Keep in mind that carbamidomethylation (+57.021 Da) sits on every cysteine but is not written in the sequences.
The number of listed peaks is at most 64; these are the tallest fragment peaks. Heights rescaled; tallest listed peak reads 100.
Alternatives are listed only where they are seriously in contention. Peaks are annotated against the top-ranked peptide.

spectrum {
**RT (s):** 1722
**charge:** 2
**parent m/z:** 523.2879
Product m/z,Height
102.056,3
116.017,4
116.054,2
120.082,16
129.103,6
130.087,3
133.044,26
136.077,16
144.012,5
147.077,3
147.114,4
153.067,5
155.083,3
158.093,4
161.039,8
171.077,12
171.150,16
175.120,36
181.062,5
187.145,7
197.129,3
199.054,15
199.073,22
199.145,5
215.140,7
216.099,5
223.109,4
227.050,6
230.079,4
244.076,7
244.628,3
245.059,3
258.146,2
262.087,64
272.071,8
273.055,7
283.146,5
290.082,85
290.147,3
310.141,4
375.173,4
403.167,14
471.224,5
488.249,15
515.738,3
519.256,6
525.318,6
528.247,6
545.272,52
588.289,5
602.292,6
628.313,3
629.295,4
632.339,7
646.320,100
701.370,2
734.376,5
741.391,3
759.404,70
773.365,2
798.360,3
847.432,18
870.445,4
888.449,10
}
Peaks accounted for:
- 175.120: y1 +R
- 519.256: y4 +TNE
- 632.339: y5 +I
- 847.432: y7 +SQ
- 199.145: b2 +VV
- 158.093: y1-NH3
- 171.150: a2
- 102.056: imm E
Proposed sequence: VVSQITNER [fairly confident, 90%]
Modified residues: none
Precursor error: +4.7 ppm
Intensity explained: 12%
Protein's organism: Candida albicans
Stretches of unproven order: S3-Q4, T6-E8

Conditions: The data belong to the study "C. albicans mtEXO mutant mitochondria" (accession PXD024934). The sample was prepared from Candida albicans. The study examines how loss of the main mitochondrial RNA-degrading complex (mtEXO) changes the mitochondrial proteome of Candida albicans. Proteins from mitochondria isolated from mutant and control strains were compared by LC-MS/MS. Recorded for this sample: material: isolated mitochondria; extract: FASP trypsin digest. The enzyme used for digestion was trypsin. Instrument used: LTQ Orbitrap Elite. Fragmentation used: HCD.